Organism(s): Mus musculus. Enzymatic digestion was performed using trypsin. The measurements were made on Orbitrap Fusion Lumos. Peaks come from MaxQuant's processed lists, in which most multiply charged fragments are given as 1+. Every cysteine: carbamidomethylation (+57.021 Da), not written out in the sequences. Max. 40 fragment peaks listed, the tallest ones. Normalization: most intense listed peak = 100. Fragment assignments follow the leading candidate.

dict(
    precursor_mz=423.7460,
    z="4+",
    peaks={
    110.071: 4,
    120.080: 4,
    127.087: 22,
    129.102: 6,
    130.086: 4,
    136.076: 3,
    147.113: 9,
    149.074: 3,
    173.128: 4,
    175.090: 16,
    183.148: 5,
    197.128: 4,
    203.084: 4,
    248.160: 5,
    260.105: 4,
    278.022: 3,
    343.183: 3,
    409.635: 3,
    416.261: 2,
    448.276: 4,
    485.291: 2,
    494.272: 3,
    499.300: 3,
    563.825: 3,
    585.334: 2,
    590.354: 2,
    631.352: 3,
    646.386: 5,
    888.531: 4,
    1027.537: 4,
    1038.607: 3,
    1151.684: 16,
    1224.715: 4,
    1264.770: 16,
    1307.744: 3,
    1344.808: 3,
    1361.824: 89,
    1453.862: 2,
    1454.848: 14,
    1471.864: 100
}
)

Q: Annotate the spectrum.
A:
* 147.113 = y1+ +K
* 248.160 = y2+ +T
* 448.276 = y4+ +TV
* 585.334 = y5+ +H
* 1038.607 = y9+
* 1151.684 = y10+ +L
* 1264.770 = y11+ +I
* 1361.824 = y12+ +P
* 203.084 = b2+ +AM
* 129.102 = y1-H2O+
* 130.086 = y1-NH3+
* 1344.808 = y12-NH3+
* 1471.864 = y13-H2O+
* 175.090 = a2+
* 260.105 = internal MQ
* 110.071 = Imm-H

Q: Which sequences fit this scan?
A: AMQPILRPSIHTVTK
Match confidence: very high, 99%
Competing matches: none

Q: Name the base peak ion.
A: m/z: 1471.864 | Ion: y13-H2O+ | Description: the last 13 residues (QPILRPSIHTVTK), charge 1+ after loss of water